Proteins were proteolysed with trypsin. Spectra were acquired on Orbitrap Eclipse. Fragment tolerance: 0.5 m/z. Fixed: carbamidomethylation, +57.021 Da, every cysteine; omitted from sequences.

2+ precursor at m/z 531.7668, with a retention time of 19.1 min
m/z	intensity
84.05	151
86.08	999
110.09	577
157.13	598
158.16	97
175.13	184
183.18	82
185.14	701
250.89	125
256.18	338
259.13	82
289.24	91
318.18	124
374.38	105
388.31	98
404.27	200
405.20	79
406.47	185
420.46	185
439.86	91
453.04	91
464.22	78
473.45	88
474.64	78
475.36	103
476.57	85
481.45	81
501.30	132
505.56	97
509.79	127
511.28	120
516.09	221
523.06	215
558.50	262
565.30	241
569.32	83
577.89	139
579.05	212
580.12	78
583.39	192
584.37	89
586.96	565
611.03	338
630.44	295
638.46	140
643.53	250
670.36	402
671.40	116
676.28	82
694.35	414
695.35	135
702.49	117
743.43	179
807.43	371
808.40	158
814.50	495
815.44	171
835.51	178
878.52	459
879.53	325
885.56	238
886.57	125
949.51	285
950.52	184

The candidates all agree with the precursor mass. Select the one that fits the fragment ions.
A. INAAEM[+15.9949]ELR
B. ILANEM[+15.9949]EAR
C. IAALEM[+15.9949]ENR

Candidate C: IAALEM[+15.9949]ENR. The matched b and y ions number 4 for A, 3 for B and 12 for C.

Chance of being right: 0.99
Annotated peaks:
ion	m/z
a2 or y1-H2O	157.13
y1	175.13
b2	185.14
b3	256.18
y2	289.24
y6^2	404.27
y7^2	439.86
y8^2	475.36
p-H2O^2	523.06
y4	565.30
y5-H2O	676.28
y5	694.35
y5+i	695.35
y6	807.43
y6+i	808.40
y7	878.52
y7+i	879.53
y8	949.51
y8+i	950.52